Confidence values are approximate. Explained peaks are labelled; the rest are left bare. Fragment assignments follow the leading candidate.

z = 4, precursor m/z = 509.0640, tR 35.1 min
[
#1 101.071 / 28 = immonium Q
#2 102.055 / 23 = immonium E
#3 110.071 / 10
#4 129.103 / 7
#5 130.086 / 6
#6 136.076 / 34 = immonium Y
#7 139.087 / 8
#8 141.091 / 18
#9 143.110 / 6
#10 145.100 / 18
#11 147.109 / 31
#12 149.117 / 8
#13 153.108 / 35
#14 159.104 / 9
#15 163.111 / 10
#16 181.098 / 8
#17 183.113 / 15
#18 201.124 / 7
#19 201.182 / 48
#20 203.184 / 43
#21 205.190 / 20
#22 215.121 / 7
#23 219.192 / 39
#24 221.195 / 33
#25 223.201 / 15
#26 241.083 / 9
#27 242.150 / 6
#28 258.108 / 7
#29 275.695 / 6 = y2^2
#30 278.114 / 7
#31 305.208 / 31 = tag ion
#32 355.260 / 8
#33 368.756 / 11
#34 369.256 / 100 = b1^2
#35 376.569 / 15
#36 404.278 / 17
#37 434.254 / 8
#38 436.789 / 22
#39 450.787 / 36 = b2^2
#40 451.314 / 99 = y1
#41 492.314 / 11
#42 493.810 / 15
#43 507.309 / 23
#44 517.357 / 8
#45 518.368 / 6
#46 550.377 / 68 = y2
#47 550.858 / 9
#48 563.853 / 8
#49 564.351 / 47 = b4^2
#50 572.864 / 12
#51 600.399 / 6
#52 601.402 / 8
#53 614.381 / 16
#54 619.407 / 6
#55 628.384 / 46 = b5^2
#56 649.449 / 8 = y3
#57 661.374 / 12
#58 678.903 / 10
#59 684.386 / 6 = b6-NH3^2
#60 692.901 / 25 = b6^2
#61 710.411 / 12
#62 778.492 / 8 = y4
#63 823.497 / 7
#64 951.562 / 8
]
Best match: [iTRAQ8plex]-K[iTRAQ8plex]YNLQEVVK[iTRAQ8plex]
Conf.: 99%
Next best: none
Modifications: an iTRAQ 8-plex tag on the N-terminus, an iTRAQ 8-plex tag on K1 and an iTRAQ 8-plex tag on K9 | Chemical formula: C72[13C]21H157N22[15N]3O24 | Calculated monoisotopic mass: 2032.2449 Da | Mass error: -8.8 ppm | Matched intensity: 45% | Precursor neutral mass: 2032.227 Da

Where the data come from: Source organism: Capra hircus. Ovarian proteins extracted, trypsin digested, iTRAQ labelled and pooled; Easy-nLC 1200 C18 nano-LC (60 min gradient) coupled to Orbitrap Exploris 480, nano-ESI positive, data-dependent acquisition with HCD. Sample conditions: strain: Anhui white goat; material: ovary; itraq mix: prepubertal and pubertal ovaries. Enzymatic digestion was performed using trypsin.